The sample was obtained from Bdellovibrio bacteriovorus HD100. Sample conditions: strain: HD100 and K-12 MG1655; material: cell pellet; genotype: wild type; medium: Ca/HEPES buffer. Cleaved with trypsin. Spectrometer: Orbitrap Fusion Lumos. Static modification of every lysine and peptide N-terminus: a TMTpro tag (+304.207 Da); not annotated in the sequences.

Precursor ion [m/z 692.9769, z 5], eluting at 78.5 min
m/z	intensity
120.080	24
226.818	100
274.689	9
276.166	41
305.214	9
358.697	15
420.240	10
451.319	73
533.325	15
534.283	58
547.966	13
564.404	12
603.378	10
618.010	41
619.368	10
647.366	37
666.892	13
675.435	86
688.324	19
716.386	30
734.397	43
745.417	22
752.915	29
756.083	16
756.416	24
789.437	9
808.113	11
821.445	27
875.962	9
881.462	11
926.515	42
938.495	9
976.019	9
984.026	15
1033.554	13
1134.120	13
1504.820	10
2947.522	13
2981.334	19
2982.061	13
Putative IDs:
1. DNISFGTGVTVVDPLHGDIVKPAEDTR	99%
Mods: only the fixed ones
Formula: C140[13C]14H248N36[15N]4O49
Monoisotopic mass: 3459.8495 Da
Intensity explained: 57%
Cleavages seen: 16 of 26
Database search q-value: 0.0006
From protein: Uncharacterized protein (Bd3000, Q6MIZ4)
Position in protein: 122-148
Protein's organism: Bdellovibrio bacteriovorus
Measured neutral mass: 3459.848 Da
Order not fixed by the main ion series: G8-V9, T10-V11, P14-L15, G17-D18, I19-K21, P22-D25, T26-R27
Fragment ions: 120.080 [imm F], 276.166 [y2], 305.214 [whole tag], 420.240 [b1], 534.283 [b2], 547.966 [y12+++], 618.010 [y14+++], 619.368 [a3], 647.366 [b3], 666.892 [y9++], 688.324 [y6], 716.386 [b4-H2O], 734.397 [b4], 752.915 [y11++], 756.083 [y18+++], 756.416 [y18+++ M+1], 808.113 [y20+++], 821.445 [y12++], 881.462 [b5], 926.515 [y14++], 938.495 [b6], 984.026 [y15++], 1033.554 [y16++], 1504.820 [y11]